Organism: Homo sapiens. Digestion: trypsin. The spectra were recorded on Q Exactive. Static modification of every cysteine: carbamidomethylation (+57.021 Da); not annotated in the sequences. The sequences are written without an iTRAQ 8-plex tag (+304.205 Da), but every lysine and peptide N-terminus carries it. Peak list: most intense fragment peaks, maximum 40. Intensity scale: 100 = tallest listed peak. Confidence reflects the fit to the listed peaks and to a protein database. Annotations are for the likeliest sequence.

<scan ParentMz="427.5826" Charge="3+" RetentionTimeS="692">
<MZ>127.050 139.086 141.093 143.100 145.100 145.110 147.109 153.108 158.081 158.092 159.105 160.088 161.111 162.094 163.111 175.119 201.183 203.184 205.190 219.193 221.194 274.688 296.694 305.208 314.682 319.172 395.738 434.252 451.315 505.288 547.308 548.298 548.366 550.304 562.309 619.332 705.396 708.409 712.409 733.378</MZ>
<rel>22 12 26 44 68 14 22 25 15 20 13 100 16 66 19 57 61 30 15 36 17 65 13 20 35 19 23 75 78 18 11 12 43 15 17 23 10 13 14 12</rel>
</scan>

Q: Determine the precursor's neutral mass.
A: The m/z less the proton mass (1.00728), all multiplied by 3, is 1279.726 Da.

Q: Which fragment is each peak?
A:
y1	451.315
b1	434.252
y2++	274.688
y2	548.366
b4	619.332
tag ion	305.208
b2	505.288
b3	562.309
b5	733.378

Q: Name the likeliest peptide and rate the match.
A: EAGGNPK (prob. 99%)

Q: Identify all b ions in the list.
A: b1, b2, b3, b4 and b5.

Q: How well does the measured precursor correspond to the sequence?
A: Computed m/z 427.5855, giving -6.7 ppm error.

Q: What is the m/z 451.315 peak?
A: Peak at m/z 451.315, assigned y1: the last residue (K), charge 1+.

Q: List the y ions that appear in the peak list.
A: y1 and y2.